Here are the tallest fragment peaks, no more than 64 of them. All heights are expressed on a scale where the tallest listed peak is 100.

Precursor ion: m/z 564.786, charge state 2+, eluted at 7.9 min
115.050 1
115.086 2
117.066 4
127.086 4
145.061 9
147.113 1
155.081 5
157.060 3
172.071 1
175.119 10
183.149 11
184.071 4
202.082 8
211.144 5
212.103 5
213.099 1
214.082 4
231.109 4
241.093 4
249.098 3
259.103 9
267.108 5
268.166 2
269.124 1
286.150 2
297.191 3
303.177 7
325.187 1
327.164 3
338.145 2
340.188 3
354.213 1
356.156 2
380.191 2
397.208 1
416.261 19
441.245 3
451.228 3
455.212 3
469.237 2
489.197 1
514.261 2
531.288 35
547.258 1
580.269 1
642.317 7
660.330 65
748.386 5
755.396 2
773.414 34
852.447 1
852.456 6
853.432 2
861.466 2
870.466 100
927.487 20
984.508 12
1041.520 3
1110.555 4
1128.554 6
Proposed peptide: SGGGPLEDLQR (almost certain, 99%)
Mods: none | Theoretical neutral mass: 1127.5571 Da | Cleavages seen: 10 of 10 | Order taken from the database: none
Marked peaks: 175.119 y1+ | 303.177 y2+ | 416.261 y3+ | 531.288 y4+ | 660.330 y5+ | 773.414 y6+ | 870.466 y7+ | 927.487 y8+ | 984.508 y9+ | 1041.520 y10+ | 145.061 b2+ | 202.082 b3+ | 259.103 b4+ | 356.156 b5+ | 469.237 b6+ | 286.150 y2-NH3+ | 514.261 y4-NH3+ | 642.317 y5-H2O+ | 755.396 y6-H2O+ | 852.456 y7-H2O+ | 853.432 y7-NH3+ | 184.071 b3-H2O+ | 241.093 b4-H2O+ | 338.145 b5-H2O+ | 451.228 b6-H2O+ | 580.269 b7-H2O+ | 117.066 a2+ | 231.109 a4+ | 441.245 a6+ | 1128.554 prec+ | 115.050 int. GG | 127.086 int. GP-CO | 155.081 int. GP | 172.071 int. GGG | 183.149 int. PL-CO | 211.144 int. PL | 212.103 int. GGP | 268.166 int. GPL | 269.124 int. GGGP | 325.187 int. GGPL | 340.188 int. PLE | 397.208 int. GPLE | 455.212 int. PLED

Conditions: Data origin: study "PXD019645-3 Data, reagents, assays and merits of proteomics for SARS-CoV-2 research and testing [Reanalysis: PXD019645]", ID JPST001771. The sample: material: cells. Protease for the digest: trypsin. The instrument was Orbitrap Fusion Lumos.